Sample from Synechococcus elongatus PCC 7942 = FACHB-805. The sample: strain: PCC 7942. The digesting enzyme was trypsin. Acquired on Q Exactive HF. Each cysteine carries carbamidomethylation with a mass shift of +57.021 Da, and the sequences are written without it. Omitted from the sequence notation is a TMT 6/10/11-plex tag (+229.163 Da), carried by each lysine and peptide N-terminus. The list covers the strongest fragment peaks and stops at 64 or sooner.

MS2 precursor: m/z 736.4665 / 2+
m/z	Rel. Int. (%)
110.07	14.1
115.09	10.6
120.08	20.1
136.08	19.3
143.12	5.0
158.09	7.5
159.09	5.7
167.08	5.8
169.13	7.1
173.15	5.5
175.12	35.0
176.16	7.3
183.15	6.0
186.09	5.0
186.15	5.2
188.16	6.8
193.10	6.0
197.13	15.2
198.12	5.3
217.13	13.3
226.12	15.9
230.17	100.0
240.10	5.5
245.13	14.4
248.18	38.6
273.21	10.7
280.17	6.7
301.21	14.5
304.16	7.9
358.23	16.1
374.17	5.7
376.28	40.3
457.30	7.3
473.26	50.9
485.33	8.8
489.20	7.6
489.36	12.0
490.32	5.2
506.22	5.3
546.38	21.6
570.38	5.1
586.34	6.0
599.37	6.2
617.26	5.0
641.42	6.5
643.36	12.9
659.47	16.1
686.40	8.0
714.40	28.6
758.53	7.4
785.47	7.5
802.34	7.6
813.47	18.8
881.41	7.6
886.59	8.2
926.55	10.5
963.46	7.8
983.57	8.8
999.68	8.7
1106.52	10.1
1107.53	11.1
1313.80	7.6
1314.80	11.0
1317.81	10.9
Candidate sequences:
* AGDLGAVLGLK (prob. 0.99)
Modified residues: only the fixed ones | Formula: C61[13C]8H120N14[15N]2O18 | Monoisotopic mass: 1470.9176 Da | Precursor error: +0.6 ppm | Explained intensity: 49% | Bond coverage: 10 of 10 | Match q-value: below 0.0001 | Source protein: Elongation factor G (fusA, Q31PV4) | Taxon: Synechococcus elongatus | Precursor neutral mass: 1470.918 Da | Order not shown by the fragments: none
Labelled peaks: 376.28 = y1, 489.36 = y2, 546.38 = y3, 659.47 = y4, 758.53 = y5, 886.59 = y7, 999.68 = y8, 301.21 = b1, 358.23 = b2, 473.26 = b3, 586.34 = b4, 643.36 = b5, 714.40 = b6, 813.47 = b7, 926.55 = b8, 983.57 = b9, 273.21 = a1, 686.40 = a6, 785.47 = a7, 230.17 = intact tag